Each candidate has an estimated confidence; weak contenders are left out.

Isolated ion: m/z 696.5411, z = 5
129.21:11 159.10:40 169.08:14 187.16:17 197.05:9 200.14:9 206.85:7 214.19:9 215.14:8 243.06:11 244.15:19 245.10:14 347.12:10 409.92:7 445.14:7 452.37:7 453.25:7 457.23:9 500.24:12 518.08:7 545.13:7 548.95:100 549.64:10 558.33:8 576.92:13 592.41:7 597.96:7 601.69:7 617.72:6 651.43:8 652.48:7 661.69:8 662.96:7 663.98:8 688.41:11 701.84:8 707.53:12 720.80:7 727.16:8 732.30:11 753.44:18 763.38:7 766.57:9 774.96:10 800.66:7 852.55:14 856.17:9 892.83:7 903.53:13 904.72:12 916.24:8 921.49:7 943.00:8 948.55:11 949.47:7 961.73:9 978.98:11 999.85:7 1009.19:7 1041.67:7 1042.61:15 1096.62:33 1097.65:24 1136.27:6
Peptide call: DANGVVVHNEDREIMTDMDQLPFVTSVYKR (prob. 90%)
PTMs: none
Error: +1.0 ppm
Share of listed intensity explained: 41%
Bond coverage: 9 of 29
Protein's organism: Methylorubrum extorquens
Order not shown by the fragments: D1-A2, N3-V5, V6-I14, M15-D17, D19-L21, T25-R30
Ions assigned: 159.10 a2 | 169.08 b2-H2O | 187.16 b2 | 457.23 b5 | 500.24 y8++ | 548.95 y9++ | 727.16 y12++ | 753.44 y6 | 774.96 b14++ | 852.55 y7 | 948.55 b17++ | 1096.62 y9 | 1097.65 y9 13C

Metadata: The biological material was derived from Methylorubrum extorquens PA1. Experimental condition: strain: PA1; material: bacterial cells. Cleaved with trypsin. MS2 spectra: HCD, acquired on Orbitrap Fusion. Fragments were measured at unit resolution, so match them within 0.5 m/z.